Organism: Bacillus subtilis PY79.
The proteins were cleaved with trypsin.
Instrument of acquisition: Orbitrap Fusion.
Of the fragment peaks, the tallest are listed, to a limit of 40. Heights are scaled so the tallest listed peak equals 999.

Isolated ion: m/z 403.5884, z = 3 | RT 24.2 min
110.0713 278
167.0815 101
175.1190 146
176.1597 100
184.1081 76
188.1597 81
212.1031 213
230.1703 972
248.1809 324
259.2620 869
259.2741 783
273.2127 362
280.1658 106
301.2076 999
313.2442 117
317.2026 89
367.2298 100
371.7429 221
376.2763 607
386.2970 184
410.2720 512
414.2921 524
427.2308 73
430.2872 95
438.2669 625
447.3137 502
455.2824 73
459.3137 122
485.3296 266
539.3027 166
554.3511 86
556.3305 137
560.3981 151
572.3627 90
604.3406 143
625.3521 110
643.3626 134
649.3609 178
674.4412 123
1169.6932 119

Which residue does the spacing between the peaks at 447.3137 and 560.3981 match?
The distance between the peaks is 113.0844, which fits the residue mass of leucine or isoleucine (L/I), 113.0841.

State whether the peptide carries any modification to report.
Yes, this peptide has a TMT 6/10/11-plex tag on the N-terminus and a TMT 6/10/11-plex tag on K7.

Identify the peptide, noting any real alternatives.
1. (+229.16)-AHPNIAK(+229.16), near certain, 99%

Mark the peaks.
110.0713 → immonium H
184.1081 → PN-28 internal
212.1031 → PN internal
230.1703 → whole tag
273.2127 → a1
301.2076 → b1
376.2763 → y1
410.2720 → a2
430.2872 → y2-17
438.2669 → b2
447.3137 → y2
560.3981 → y3
649.3609 → b4
674.4412 → y4

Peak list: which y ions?
y1, y2, y3 and y4.